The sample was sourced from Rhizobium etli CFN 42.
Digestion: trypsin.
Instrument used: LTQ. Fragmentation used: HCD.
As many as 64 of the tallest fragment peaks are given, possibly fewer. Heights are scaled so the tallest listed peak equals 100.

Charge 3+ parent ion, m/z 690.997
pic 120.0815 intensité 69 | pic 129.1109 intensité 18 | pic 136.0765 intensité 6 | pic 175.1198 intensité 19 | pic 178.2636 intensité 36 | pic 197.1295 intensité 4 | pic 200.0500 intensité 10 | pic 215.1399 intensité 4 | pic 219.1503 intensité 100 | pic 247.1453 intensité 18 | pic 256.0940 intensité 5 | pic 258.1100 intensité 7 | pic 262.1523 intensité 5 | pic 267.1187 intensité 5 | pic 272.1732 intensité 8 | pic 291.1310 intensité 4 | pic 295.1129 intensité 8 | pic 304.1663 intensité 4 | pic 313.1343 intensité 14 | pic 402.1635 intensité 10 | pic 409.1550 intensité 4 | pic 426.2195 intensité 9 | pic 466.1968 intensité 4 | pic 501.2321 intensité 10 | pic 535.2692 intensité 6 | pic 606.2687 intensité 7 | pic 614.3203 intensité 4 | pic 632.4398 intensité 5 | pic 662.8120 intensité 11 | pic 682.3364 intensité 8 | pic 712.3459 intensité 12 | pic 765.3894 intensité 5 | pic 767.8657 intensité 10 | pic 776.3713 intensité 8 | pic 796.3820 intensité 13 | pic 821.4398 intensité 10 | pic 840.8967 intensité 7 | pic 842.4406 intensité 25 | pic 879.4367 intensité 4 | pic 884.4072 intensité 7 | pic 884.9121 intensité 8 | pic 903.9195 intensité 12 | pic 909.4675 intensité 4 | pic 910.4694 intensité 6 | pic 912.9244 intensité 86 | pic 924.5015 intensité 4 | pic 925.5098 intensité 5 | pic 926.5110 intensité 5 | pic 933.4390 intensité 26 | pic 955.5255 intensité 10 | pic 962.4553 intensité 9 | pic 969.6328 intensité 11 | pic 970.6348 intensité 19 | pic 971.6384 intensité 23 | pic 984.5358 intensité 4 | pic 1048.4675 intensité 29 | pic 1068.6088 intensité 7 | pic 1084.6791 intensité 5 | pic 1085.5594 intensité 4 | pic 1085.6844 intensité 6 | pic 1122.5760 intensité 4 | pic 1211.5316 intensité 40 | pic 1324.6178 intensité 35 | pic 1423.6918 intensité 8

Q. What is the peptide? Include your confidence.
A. FVGSEQVLYDHNFC(cam)LSR
Estimated probability: 99%

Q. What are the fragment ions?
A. imm. F (120.0815), imm. Y (136.0765), y1 (175.1198), a2 (219.1503), b2 (247.1453), int EQ (258.1100), y2 (262.1523), b3 (304.1663), int GSEQ (402.1635), y4 (535.2692), y9 2+ (606.2687), y10 2+ (662.8120), y5 (682.3364), y11 2+ (712.3459), y12-NH3 2+ (767.8657), y12 2+ (776.3713), y6 (796.3820), y13 2+ (840.8967), b8-H2O (842.4406), y14 2+ (884.4072), y14 2+ 13C (884.9121), y15-H2O 2+ (903.9195), y15 2+ (912.9244), y7 (933.4390), y16 2+ (962.4553), y8 (1048.4675), y9 (1211.5316), y10 (1324.6178), y11 (1423.6918)

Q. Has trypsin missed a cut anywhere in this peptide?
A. No missed cleavages.

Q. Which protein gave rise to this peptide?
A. Aldose 1-epimerase (galM, Q2K308), residues 231 to 247.

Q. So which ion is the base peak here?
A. m/z 219.1503 is identified as a2, representing the first 2 residues (FV), charge 1+, minus CO.